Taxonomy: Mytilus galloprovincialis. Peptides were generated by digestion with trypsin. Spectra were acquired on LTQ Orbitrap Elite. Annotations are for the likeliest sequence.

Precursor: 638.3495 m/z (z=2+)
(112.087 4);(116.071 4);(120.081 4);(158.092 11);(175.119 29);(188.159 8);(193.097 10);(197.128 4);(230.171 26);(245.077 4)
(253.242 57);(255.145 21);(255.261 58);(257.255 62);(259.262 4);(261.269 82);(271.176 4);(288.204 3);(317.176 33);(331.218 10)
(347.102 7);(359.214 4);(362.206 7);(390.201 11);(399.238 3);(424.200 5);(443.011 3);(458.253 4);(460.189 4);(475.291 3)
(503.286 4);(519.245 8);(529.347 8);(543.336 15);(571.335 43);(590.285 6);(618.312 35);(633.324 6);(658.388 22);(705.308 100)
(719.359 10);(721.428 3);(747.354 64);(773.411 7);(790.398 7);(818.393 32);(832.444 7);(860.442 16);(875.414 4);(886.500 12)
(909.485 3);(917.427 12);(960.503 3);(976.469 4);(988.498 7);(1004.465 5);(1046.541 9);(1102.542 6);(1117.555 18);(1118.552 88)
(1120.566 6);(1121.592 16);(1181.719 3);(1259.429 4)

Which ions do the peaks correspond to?
175.119 is y1 +R | 288.204 is y2 +L | 529.347 is y4 +IQ | 658.388 is y5 +E | 773.411 is y6 +D | 886.500 is y7 +I | 390.201 is b1 +[+229.1629]-C[+57.0215] | 503.286 is b2 +I | 618.312 is b3 +D | 747.354 is b4 +E | 860.442 is b5 +I | 988.498 is b6 +Q | 158.092 is y1-NH3 | 271.176 is y2-NH3 | 399.238 is y3-NH3 | 362.206 is a1 | 475.291 is a2 | 719.359 is a4 | 832.444 is a5 | 960.503 is a6 | 112.087 is imm R-NH3 | 230.171 is tag ion

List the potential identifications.
[+229.1629]-C[+57.0215]IDEIQLR - 99%

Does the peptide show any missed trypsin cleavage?
None present.